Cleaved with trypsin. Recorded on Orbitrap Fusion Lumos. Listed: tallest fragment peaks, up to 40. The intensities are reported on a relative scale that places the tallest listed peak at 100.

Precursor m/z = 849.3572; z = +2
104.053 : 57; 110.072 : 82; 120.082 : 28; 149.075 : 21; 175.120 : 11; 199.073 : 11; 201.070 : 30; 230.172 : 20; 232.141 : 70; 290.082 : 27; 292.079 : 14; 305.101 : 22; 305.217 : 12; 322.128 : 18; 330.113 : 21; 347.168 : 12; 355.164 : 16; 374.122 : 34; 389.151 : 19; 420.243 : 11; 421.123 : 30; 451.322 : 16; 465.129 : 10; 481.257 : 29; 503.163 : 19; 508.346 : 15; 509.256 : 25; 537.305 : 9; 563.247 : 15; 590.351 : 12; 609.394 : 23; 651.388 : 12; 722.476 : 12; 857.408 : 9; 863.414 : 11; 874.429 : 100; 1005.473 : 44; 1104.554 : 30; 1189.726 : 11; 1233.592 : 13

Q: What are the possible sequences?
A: [Acetyl]-MMC[Carbamidomethyl]EVMPTISEDGR [very high]

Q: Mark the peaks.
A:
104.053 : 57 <imm(M)>; 110.072 : 82 <?>; 120.082 : 28 <?>; 149.075 : 21 <?>; 175.120 : 11 <y1>; 199.073 : 11 <?>; 201.070 : 30 <?>; 230.172 : 20 <?>; 232.141 : 70 <y2>; 290.082 : 27 <C[Carbamidomethyl]E internal>; 292.079 : 14 <MC[Carbamidomethyl] internal>; 305.101 : 22 <b2>; 305.217 : 12 <?>; 322.128 : 18 <?>; 330.113 : 21 <?>; 347.168 : 12 <y3>; 355.164 : 16 <?>; 374.122 : 34 <?>; 389.151 : 19 <C[Carbamidomethyl]EV internal>; 420.243 : 11 <?>; 421.123 : 30 <MC[Carbamidomethyl]E internal>; 451.322 : 16 <?>; 465.129 : 10 <b3>; 481.257 : 29 <?>; 503.163 : 19 <?>; 508.346 : 15 <?>; 509.256 : 25 <?>; 537.305 : 9 <?>; 563.247 : 15 <y5>; 590.351 : 12 <?>; 609.394 : 23 <?>; 651.388 : 12 <?>; 722.476 : 12 <?>; 857.408 : 9 <y8-NH3>; 863.414 : 11 <?>; 874.429 : 100 <y8>; 1005.473 : 44 <y9>; 1104.554 : 30 <y10>; 1189.726 : 11 <?>; 1233.592 : 13 <y11>